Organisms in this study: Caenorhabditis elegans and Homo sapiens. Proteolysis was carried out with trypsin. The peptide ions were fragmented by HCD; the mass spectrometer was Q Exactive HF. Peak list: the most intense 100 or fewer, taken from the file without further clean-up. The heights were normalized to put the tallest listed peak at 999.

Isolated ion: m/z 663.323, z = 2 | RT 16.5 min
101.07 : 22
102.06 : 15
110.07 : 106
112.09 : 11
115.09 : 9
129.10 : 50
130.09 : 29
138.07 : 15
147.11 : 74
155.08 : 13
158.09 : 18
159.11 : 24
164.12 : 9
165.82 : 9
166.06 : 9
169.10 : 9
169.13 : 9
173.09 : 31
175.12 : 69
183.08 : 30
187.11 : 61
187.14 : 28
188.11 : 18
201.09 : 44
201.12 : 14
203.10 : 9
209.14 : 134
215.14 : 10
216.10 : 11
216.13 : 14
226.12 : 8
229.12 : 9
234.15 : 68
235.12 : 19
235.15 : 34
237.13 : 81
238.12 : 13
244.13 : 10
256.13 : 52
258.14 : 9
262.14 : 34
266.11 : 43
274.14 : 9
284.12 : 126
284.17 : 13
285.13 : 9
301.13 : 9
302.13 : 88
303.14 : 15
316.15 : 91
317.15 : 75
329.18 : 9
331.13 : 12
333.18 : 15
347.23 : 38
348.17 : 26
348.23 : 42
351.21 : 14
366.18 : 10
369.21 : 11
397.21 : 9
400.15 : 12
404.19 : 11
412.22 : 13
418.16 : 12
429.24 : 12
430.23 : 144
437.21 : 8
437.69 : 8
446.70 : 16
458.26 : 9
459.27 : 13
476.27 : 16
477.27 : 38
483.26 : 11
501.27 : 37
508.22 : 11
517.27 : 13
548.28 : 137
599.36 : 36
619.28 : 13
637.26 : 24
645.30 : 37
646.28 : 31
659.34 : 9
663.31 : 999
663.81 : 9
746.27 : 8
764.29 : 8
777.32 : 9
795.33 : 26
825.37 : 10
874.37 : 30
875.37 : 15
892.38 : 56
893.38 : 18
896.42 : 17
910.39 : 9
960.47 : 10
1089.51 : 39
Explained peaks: immonium E at 102.06, immonium H at 110.07, y1-H2O at 129.10, y1-NH3 at 130.09, y1 at 147.11, a2 at 209.14, b2 at 237.13, y2-H2O at 244.13, y2 at 262.14, internal PAD at 284.12, internal PAD M+1 at 285.13, internal EAT at 302.13, internal EAT M+1 at 303.14, y3-NH3 at 316.15, y3 at 333.18, b3-H2O at 348.17, b3 at 366.18, b8-H2O++ at 404.19, y4-H2O at 412.22, y4 at 430.23, b4 at 437.21, y5-H2O at 483.26, y5 at 501.27, y7 at 659.34, b8 at 825.37, b9 at 896.42, y10 at 960.47, y11 at 1089.51
Peptide matches:
1) HVEATESAAPADK, probability 99%
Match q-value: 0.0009; From protein: 32 kDa GBP (lec-2, Q20684); Protein positions: 456-468; Protein's organism: Caenorhabditis elegans; Neutral mass: 1324.631 Da; Order not fixed by the main ion series: H1-V2, T5-E6, S7-A8